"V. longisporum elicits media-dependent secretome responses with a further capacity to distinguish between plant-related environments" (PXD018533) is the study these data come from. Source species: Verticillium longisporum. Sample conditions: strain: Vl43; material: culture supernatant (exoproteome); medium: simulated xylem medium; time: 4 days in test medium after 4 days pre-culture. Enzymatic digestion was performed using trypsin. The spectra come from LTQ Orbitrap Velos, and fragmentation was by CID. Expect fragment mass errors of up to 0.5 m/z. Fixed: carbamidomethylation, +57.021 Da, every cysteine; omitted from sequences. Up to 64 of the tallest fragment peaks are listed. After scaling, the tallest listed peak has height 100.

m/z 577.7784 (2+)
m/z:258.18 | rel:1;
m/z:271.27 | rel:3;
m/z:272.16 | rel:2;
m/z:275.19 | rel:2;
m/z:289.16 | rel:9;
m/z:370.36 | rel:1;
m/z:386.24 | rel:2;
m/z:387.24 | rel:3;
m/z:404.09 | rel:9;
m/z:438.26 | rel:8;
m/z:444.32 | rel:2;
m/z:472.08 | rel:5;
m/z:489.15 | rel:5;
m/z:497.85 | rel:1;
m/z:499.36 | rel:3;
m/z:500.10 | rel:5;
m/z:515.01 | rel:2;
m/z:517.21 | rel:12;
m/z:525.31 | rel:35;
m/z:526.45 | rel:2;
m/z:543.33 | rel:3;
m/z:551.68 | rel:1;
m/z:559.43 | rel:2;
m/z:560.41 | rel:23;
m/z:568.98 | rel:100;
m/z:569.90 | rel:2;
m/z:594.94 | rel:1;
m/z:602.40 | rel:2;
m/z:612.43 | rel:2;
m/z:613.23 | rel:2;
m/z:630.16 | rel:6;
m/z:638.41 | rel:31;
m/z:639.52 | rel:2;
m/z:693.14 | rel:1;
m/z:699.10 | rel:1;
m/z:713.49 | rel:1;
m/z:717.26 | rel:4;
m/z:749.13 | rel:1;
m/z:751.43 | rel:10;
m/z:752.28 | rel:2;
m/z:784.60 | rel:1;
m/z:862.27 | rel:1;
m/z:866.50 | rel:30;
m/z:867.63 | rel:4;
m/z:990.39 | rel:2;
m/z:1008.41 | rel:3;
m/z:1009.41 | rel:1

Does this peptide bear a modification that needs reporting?
No, none.

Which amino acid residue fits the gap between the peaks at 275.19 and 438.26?
Spacing 163.07 -> tyrosine (Y), residue mass 163.06.

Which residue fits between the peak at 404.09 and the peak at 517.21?
That is a gap of 113.12, so it matches leucine or isoleucine (L/I) (residue mass 113.08).

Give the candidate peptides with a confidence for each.
CQDILSYQK 99%

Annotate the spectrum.
precursor-H2O^2	568.98
y4	525.31
y5	638.41
y7	866.50
b4	517.21
y6	751.43
b3	404.09
b2	289.16
y3	438.26
b5	630.16
b4-NH3	500.10
b6	717.26
y7 iso1	867.63
b3-NH3	387.24
b8	1008.41
b5-NH3	613.23
y4 iso1	526.45
b3-H2O	386.24
y5 iso1	639.52
y6 iso1	752.28
y2	275.19
b8 iso1	1009.41

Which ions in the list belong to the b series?
b2, b3, b4, b5, b6 and b8.

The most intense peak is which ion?
That peak, m/z 568.98, is precursor-H2O^2: the whole peptide after loss of water.

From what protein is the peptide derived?
LysM domain-containing protein (BN1723_012193, A0A0G4LFS4), residues 159 to 167; number of other genes with the same peptide: 4.

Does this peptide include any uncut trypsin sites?
The peptide contains none.